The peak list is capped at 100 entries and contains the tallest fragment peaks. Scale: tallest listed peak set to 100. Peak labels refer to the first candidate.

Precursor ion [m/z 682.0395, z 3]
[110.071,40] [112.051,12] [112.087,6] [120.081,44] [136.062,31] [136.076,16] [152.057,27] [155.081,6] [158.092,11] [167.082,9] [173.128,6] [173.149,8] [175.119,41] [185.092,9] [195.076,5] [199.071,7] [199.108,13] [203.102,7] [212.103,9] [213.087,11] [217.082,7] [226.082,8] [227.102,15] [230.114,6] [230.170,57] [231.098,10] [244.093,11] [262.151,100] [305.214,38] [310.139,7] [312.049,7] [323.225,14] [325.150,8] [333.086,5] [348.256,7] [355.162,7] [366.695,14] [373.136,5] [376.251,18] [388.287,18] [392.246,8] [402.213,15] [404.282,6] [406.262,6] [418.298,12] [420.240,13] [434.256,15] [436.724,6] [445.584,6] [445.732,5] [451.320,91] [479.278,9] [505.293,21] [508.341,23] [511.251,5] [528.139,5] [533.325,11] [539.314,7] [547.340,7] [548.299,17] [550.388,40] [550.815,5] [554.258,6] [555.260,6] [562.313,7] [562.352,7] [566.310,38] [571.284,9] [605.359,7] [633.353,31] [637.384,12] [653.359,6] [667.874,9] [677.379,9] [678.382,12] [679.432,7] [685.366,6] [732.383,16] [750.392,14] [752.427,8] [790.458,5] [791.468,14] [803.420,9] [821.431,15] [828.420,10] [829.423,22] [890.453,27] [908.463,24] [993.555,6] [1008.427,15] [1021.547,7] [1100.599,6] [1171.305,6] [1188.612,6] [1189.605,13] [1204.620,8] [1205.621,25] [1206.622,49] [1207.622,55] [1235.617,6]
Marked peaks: cleaved tag at 305.214; int(ENE) at 373.136; b1 at 392.246; y1 at 451.320; b2 at 479.278; b3-H2O at 548.299; y2 at 550.388; b3 at 566.310; y3 at 679.432; b5-H2O at 732.383; b5 at 750.392; b6-H2O at 803.420; b6 at 821.431; b7-H2O at 890.453; b7 at 908.463; a8 at 993.555; b8 at 1021.547
Possible identities:
* (tmtpro)-SSSPSASLTENEVK(tmtpro): secure, 99%
Modified residues: a TMTpro tag on the N-terminus and a TMTpro tag on K14
Molecular formula: C74[13C]14H148N18[15N]4O32
Error: -0.7 ppm
Backbone bonds with an ion: 10 of 13
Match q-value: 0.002
Source protein: Isoform 5 of Histone-lysine N-methyltransferase NSD2 (NSD2, O96028-5)
Residues: 616-629
Species: Homo sapiens
Measured neutral mass: 2043.097 Da
Further peaks fit a co-eluting peptide: (tmtpro)-LDGSLPPDSR, 2+, precursor 680.87. Ions: y1 at 175.119; y2 at 262.151; b2 at 533.325; y5 at 571.284; b4 at 677.379; b5 at 790.458; y8 at 828.420

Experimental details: The sample material stems from Homo sapiens. Digestion enzyme: trypsin. Peptides were fragmented with HCD and the spectra were recorded on Orbitrap Exploris 480.